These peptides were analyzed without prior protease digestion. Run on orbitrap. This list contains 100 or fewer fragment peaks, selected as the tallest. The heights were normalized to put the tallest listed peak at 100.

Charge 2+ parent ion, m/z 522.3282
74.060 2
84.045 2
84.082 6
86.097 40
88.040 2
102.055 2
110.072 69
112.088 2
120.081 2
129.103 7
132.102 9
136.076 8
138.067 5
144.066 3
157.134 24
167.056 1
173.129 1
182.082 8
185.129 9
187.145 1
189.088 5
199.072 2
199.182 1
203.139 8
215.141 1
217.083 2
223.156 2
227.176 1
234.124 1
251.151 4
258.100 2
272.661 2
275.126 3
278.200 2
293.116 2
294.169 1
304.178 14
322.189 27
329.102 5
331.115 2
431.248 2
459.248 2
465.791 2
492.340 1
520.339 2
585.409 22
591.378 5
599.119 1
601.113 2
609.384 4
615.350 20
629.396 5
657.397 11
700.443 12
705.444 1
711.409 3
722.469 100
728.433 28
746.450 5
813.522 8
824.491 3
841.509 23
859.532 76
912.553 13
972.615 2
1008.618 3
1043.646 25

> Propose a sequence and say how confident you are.
ALHHRILAL (prob. 99%)

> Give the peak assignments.
132.10 -> y1, 203.14 -> y2, 585.41 -> y5, 722.47 -> y6, 859.53 -> y7, 972.62 -> y8, 185.13 -> b2, 322.19 -> b3, 459.25 -> b4, 615.35 -> b5, 728.43 -> b6, 912.55 -> b8, 705.44 -> y6-NH3, 304.18 -> b3-H2O, 711.41 -> b6-NH3, 824.49 -> b7-NH3, 157.13 -> a2, 700.44 -> a6, 1043.65 -> parent, 199.18 -> int IL-CO, 223.16 -> int LH-CO, 227.18 -> int IL, 251.15 -> int LH, 275.13 -> int HH, 294.17 -> int HR, 520.34 -> int HRIL, 86.10 -> immonium L/I, 110.07 -> immonium H, 112.09 -> immonium R-NH3

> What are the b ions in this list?
b2, b3, b4, b5, b6 and b8.

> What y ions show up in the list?
y1, y2, y5, y6, y7 and y8.

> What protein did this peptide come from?
Ran-binding protein 3 (RANBP3, Q9H6Z4), residues 503 to 511.

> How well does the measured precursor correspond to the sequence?
Calculated m/z 522.3273 implies an error of +1.8 ppm.